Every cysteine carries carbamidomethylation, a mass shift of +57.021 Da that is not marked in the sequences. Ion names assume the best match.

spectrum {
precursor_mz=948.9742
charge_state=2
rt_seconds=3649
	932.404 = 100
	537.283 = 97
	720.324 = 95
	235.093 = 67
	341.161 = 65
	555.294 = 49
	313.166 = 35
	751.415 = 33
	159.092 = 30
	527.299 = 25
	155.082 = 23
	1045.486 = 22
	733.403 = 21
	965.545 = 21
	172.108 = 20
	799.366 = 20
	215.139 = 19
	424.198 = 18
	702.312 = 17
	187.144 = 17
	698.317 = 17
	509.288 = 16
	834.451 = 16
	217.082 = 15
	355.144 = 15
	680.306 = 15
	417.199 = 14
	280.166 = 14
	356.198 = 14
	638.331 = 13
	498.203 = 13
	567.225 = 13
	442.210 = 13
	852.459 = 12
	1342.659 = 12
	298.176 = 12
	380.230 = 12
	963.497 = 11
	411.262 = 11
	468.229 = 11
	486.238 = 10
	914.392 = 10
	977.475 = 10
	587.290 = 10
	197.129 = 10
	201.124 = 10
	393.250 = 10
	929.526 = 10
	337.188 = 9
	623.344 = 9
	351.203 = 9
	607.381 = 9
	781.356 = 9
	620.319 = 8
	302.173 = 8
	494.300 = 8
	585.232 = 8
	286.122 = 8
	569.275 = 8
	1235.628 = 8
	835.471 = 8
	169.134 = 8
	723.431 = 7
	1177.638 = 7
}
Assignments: 155.08 -> int. PG, 159.09 -> immonium W, 187.14 -> a2, 197.13 -> b2-H2O, 201.12 -> int. VT, 215.14 -> b2, 217.08 -> y2-H2O, 235.09 -> y2, 280.17 -> int. PVT-H2O, 286.12 -> int. PGM, 298.18 -> int. PVT, 302.17 -> int. SLT, 341.16 -> int. PGW, 351.20 -> b4-H2O, 411.26 -> int. PVTL, 417.20 -> y4-H2O, 486.24 -> int. PGMSL, 498.20 -> int. PDPGM, 527.30 -> a5, 537.28 -> b5-H2O, 555.29 -> b5, 585.23 -> int. PDPGMS, 587.29 -> int. PGMSLT, 623.34 -> int. PVTLPD, 638.33 -> int. PGWPVT, 702.31 -> y7-H2O, 720.32 -> y7, 733.40 -> b7-H2O, 751.42 -> b7, 834.45 -> b8-H2O, 852.46 -> b8, 914.39 -> y9-H2O, 932.40 -> y9, 965.55 -> b9, 1045.49 -> y10, 1342.66 -> y13
Possible identities:
#1 TLPGWPVTLPDPGMSLTD - 90%
Monoisotopic mass: 1895.9339 Da | Share of listed intensity explained: 73% | Protein's organism: Homo sapiens | Precursor neutral mass: 1895.934 Da | Stretches of unproven order: T1-L2, P3-W5, P6-V7, P10-D11, P12-L16, T17-D18

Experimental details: The sample was taken from Homo sapiens. MS/MS fragmentation: HCD.